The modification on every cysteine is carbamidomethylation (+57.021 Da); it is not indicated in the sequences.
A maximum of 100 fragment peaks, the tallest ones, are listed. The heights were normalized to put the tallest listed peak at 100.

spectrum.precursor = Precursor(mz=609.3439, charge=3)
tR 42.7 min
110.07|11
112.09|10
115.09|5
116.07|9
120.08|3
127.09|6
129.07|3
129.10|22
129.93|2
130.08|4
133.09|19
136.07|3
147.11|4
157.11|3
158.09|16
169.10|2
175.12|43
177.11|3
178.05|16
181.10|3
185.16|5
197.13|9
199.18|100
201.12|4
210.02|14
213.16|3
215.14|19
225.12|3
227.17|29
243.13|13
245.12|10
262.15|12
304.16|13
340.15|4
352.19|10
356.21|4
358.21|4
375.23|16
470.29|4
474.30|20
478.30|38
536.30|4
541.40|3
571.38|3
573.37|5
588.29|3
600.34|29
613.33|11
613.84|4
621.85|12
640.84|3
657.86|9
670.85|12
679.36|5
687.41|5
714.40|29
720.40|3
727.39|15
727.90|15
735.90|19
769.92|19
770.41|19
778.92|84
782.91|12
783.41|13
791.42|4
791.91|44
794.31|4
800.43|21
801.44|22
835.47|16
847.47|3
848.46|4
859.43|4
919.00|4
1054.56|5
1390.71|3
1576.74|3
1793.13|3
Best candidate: IIELDK[Carbamyl]NRNNVVLSR (0.65); else [Carbamyl]-IIELDKNRNNVVLSR (0.25)
Protein: Small ribosomal subunit protein bS1 (rpsA, Q9S2K5)
Protein positions: 176-190
Measured neutral mass: 1825.010 Da
Labelled peaks under the best match:
175.12	y_1
262.15	y_2
375.23	y_3
474.30	y_4
573.37	y_5
687.41	y_6
801.44	y_7
536.30	y_9 2+
621.85	y_10 2+
679.36	y_11 2+
735.90	y_12 2+
800.43	y_13 2+
227.17	b_2
356.21	b_3
157.11	y_1-H2O
158.09	y_1-NH3
245.12	y_2-NH3
358.21	y_3-NH3
1054.56	y_9-NH3
613.33	y_10-NH3 2+
670.85	y_11-NH3 2+
727.39	y_12-NH3 2+
791.42	y_13-H2O 2+
791.91	y_13-NH3 2+
848.46	y_14-NH3 2+
199.18	a_2
185.16	VL-CO internal
201.12	LS internal
213.16	VL internal
215.14	IE-CO internal
225.12	IE-H2O internal
243.13	IE internal
112.09	imm(R-NH3)

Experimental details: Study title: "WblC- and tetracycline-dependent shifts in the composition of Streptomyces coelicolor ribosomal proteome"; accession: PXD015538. Sample organism: Streptomyces coelicolor A3(2). Conditions of this sample: strain: A3(2); material: 70S ribosome fraction; genotype: wild type; treatment: untreated. Proteins were cut into peptides with trypsin. Precursors were fragmented using HCD; instrument: Q Exactive.